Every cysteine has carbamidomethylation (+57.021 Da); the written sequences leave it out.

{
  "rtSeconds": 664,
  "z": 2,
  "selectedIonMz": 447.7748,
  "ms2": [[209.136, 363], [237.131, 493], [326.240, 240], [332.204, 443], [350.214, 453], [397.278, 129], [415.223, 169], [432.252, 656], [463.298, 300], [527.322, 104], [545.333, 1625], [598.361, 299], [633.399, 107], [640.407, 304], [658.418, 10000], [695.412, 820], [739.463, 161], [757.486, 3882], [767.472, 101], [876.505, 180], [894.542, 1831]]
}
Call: HVLIVASR
Confidence in the match: 99%
Alternatives: none found
Mods: none | Elemental formula: C40H71N13O10 | Calculated monoisotopic mass: 893.5447 Da | Precursor error: -10.8 ppm | Matched intensity: 93% | Bonds covered: 5 of 7 | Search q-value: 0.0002 | From protein: 40S ribosomal protein S7 (PDIGIT_LOCUS3945, A0A9W4U8S5) | Position in protein: 135-142 | Species: Periconia digitata | Order not fixed by the main ion series: V5-A6, S7-R8
Annotated peaks:
658.418 y6
757.486 y7
894.542 p
545.333 y5
432.252 y4
237.131 b2
350.214 b3
332.204 b3-H2O
209.136 a2
640.407 y6-H2O
463.298 b4
326.240 int. VLI
415.223 y4-NH3
397.278 int. LIVA
633.399 b6
527.322 y5-H2O

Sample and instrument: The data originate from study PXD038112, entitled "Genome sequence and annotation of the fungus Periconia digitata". Sample source (organism): Periconia digitata. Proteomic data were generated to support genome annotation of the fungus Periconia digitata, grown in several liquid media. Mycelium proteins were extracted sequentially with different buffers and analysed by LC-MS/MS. Sample details: strain: Y3 (CNCM I-4278); material: mycelium. The sample was digested using trypsin. Spectra were acquired on timsTOF Pro.